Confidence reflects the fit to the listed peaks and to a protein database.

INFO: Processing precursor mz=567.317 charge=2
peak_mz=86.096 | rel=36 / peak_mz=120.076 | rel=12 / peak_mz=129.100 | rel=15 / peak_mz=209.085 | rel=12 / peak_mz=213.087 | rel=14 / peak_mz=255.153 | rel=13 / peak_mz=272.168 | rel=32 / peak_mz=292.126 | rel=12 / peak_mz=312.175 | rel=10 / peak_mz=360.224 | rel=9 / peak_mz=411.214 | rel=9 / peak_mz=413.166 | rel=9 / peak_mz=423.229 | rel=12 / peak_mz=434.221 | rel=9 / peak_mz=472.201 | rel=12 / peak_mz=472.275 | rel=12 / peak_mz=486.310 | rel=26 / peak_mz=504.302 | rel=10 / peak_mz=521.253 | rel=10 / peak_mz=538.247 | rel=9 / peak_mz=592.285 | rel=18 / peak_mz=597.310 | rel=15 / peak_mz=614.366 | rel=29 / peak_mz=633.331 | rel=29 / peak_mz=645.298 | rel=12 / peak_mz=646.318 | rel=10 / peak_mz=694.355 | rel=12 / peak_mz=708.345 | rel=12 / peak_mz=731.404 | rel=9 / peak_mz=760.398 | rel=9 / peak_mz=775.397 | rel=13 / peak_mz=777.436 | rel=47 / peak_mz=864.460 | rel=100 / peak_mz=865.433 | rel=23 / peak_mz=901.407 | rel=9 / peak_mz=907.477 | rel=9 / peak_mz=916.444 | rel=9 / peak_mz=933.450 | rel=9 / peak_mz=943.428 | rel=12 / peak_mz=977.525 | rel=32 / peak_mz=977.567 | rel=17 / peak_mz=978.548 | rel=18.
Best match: GVISYQTLPR (99%)
Modifications: none | Share of listed intensity explained: 44% | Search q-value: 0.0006 | Order not shown by the fragments: G1-V2, T7-L8, P9-R10
Ions assigned: 272.168: y2, 486.310: y4, 614.366: y5, 777.436: y6, 864.460: y7, 977.525: y8, 760.398: y6-NH3, 129.100: a2, 86.096: imm. L/I

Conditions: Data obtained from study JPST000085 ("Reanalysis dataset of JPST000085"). The sample analysed here came from Homo sapiens. Proteins were subjected to digestion with trypsin. What were the spectra measured on? TripleTOF 5600.